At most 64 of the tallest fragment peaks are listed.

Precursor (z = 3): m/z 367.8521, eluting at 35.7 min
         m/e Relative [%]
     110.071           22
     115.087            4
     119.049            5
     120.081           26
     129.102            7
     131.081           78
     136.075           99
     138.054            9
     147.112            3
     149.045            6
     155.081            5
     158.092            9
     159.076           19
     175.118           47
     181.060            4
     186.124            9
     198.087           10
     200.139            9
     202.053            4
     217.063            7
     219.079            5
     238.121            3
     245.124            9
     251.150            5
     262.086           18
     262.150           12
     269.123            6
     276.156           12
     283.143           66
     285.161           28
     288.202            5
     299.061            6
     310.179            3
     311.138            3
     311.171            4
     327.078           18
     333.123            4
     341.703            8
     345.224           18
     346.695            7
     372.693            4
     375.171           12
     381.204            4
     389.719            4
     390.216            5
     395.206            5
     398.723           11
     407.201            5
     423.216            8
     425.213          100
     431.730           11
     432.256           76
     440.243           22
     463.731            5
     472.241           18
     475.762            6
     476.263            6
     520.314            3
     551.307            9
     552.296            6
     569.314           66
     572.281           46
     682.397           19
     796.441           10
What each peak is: y1 +R at 175.118, y2 +L at 288.202, y3 +G at 345.224, y4 +S at 432.256, y5 +H at 569.314, y5++ at 285.161, y6 +L at 682.397, y6++ at 341.703, y7 +N at 796.441, y7++ at 398.723, y8++ +M[Oxidation] at 472.241, b2 +SA at 159.076, y1-NH3 at 158.092, y5-H2O at 551.307, y5-H2O++ at 276.156, y7-H2O++ at 389.719, y8-CH4SO++ at 440.243, y8-NH3++ at 463.731, a2 at 131.081, internal AM[Oxidation] at 219.079, internal LH at 251.150, internal M[Oxidation]N at 262.086, internal AM[Oxidation]N at 333.123, internal M[Oxidation]NL at 375.171, internal LHSG at 395.206, H immonium at 110.071
Possible sequences:
* SAM[Oxidation]NLHSGLR (prob. 99%)
Mods: oxidation on M3; Chemical formula: C44H76N16O15S; Calculated mass: 1100.5397 Da; Mass error: -4.7 ppm; Cleavages seen: 8 of 9; Measured neutral mass: 1100.534 Da; Residues the ladder does not order: S1-A2

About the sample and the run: Derived from Homo sapiens. Peptides were fragmented with HCD.